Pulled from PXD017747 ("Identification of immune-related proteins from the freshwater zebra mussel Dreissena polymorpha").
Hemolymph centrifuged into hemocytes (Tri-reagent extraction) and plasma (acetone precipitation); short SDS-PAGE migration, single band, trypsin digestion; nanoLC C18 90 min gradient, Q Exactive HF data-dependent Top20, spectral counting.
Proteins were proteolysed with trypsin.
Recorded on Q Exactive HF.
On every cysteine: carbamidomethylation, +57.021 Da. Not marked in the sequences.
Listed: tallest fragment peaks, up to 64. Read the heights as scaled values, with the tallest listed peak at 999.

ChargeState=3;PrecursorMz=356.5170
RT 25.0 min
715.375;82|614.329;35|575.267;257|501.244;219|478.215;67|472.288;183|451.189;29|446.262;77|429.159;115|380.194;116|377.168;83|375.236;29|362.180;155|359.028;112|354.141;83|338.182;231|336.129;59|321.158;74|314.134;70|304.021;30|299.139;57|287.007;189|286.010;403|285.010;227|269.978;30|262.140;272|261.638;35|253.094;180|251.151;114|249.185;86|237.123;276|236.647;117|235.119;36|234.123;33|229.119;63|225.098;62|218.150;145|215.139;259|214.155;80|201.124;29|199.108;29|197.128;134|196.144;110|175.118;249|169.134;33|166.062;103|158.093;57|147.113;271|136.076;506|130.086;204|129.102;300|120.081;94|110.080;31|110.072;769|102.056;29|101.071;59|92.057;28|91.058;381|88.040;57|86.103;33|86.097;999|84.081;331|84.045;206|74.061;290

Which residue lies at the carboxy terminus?
It is lysine (K).

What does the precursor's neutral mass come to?
1066.529 Da, the result of (m/z minus 1.00728) times 3.

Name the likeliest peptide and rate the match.
1. LEIHPTDDK - very likely, 95%

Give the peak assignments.
mz,ion
74.061,y1++
84.045,imm(E-H2O)
84.081,imm(K-NH3)
86.097,imm(L/I)
88.040,imm(D)
102.056,imm(E)
110.072,imm(H)
129.102,y1-H2O
130.086,y1-NH3
147.113,y1
215.139,a2
262.140,y2
314.134,internal PTD
362.180,internal EIH-H2O
377.168,y3
380.194,internal EIH
429.159,internal PTDD
478.215,y4
575.267,y5

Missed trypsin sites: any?
Count: 0.

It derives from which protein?
Uncharacterized protein (DPMN_117771, A0A9D4JPL9), residues 846 to 854.

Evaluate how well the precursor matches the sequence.
The m/z should be 356.5171 in theory, so the error is -0.3 ppm.

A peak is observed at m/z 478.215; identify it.
Peak m/z 478.215 -> y4: the last 4 residues (TDDK), charge 1+.